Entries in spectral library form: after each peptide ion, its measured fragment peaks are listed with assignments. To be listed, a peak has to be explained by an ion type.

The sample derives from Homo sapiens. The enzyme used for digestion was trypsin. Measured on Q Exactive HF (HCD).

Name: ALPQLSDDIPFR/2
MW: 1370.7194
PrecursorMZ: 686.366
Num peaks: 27
101.072 6 Imm-Q
120.081 8 Imm-F
157.134 33 a2
173.129 7 LS-CO internal
175.119 21 y1
185.129 9 b2
198.124 20 PQ-CO internal
201.124 4 LS internal
214.156 6 QL-CO internal
226.119 98 PQ internal
242.151 9 QL internal
339.204 23 LPQ internal
402.211 9 y3-NH3
410.240 4 b4
419.241 40 y3
426.236 5 PQLS internal
532.326 48 y4
536.777 13 y9-H2O^2
585.797 21 y10-NH3^2
594.307 65 y10^2
647.352 20 y5
656.287 10 PQLSDD internal
762.380 16 y6
849.412 66 y7
962.498 100 y8
1090.555 21 y9
1187.610 29 y10
Conf.: 99%

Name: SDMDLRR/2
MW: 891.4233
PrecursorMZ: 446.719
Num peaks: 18
86.097 17 Imm-L/I
104.054 25 Imm-M
112.088 12 Imm-R-NH3
175.072 13 a2
175.120 37 y1
203.067 21 b2
280.170 4 y4^2
337.178 7 y5-NH3^2
345.691 100 y5^2
403.202 7 y6^2
427.278 9 y3-NH3
437.716 5 precursor-H2O^2
438.212 4 precursor-NH3^2
444.305 6 y3
449.134 4 b4
542.307 17 y4-NH3
673.347 10 y5-NH3
718.318 3 b6
Conf.: 99%